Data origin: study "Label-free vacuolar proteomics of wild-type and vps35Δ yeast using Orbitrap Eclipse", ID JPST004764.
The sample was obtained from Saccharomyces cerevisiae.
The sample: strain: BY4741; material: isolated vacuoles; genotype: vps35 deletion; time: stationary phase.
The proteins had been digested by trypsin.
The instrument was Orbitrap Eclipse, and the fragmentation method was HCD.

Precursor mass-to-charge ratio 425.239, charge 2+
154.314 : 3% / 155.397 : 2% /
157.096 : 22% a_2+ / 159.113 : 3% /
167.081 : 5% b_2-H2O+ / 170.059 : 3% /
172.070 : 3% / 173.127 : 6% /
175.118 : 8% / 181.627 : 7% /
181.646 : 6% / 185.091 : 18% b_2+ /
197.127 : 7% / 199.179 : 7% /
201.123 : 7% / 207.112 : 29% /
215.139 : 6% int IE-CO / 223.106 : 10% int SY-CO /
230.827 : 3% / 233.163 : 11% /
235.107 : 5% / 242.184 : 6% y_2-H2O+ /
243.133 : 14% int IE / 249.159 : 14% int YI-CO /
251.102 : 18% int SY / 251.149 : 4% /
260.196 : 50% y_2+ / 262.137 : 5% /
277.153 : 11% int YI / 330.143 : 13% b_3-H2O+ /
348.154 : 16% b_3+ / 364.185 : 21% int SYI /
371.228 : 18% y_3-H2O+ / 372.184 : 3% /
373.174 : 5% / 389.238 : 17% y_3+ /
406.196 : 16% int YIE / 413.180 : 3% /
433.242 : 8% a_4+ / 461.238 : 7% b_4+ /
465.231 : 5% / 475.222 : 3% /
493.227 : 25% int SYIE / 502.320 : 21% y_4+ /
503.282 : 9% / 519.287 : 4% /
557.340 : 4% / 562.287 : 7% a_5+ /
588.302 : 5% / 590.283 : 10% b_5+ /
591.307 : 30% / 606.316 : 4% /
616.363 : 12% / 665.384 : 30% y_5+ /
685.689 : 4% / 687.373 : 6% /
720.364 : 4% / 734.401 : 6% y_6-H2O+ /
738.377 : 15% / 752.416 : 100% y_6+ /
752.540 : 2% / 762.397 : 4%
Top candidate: PSYIELK
Estimated confidence: 0.98
Formula: C40H64N8O12
Theoretical neutral mass: 848.4644 Da
Cleavages seen: 5 of 6
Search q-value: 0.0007
Protein: Co-chaperone protein SBA1 (SBA1, P28707)
Location: 44-50
Protein's organism: Saccharomyces cerevisiae